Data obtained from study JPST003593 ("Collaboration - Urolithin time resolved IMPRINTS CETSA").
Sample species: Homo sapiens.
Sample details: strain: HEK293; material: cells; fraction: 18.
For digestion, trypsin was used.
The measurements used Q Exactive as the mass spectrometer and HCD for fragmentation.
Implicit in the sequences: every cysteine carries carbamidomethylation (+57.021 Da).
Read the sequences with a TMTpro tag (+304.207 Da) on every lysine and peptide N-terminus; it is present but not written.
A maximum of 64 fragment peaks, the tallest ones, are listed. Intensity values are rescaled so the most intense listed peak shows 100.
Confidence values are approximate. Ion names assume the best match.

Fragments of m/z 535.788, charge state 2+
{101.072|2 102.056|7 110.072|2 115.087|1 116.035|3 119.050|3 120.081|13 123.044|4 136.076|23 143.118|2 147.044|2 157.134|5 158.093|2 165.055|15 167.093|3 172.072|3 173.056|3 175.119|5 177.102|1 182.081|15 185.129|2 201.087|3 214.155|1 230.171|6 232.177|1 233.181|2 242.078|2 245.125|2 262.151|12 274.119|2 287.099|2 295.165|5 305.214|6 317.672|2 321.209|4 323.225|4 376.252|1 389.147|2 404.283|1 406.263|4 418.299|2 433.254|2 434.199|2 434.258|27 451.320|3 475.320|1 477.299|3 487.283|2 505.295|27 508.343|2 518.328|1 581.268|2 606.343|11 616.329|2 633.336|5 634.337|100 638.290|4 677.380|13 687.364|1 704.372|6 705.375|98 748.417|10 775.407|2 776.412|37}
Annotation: 102.06 imm. E, 136.08 imm. Y, 157.13 int AI-28, 182.08 y1, 185.13 int AI, 201.09 int AE, 295.17 y2, 305.21 whole tag, 406.26 a1, 434.26 b1, 477.30 a2, 487.28 b2-18, 505.30 b2, 606.34 a3, 616.33 b3-18, 634.34 b3, 677.38 a4, 687.36 b4-18, 705.38 b4, 748.42 a5, 776.41 b5
Peptide: EAEAAIY
How sure: very strong
Mods: only the fixed ones
Formula: C42[13C]7H76N8[15N]2O16
Bonds covered: 6 of 6
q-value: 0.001
Source protein: Pyruvate kinase PKM (PKM, P14618)
Taxon: Homo sapiens
Measured neutral mass: 1069.561 Da